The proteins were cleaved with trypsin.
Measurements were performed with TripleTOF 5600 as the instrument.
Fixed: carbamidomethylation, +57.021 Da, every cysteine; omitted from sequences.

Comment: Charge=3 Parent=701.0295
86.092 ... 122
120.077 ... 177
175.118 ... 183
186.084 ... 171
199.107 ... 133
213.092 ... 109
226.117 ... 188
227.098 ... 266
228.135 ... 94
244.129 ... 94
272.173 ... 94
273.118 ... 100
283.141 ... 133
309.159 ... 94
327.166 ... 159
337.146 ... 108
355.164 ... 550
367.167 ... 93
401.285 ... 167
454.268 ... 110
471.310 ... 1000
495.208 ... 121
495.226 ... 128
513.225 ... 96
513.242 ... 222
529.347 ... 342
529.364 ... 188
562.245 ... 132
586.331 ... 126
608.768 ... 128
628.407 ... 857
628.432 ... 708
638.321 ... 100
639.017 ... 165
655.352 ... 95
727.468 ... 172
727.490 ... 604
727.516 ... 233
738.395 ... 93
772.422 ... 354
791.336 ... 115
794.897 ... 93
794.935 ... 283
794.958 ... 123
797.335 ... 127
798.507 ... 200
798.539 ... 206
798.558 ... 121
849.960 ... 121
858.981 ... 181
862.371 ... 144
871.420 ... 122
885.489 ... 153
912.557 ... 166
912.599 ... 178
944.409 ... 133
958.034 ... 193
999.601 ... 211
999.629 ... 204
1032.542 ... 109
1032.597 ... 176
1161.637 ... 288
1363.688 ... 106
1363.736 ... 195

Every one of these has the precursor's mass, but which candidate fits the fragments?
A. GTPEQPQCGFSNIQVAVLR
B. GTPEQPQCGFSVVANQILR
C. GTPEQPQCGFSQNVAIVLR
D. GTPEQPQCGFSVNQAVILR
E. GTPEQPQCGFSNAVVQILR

Option E, GTPEQPQCGFSNAVVQILR.

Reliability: 99%
What each peak is: 175.118 = y1; 228.135 = a3; 273.118 = internal SNA; 367.167 = b4-H2O; 401.285 = y3; 495.226 = b5-H2O; 513.225 = b5; 529.347 = y4; 628.407 = y5; 727.490 = y6; 794.897 = y14++; 798.507 = y7; 912.557 = y8; 999.601 = y9; 1363.736 = y12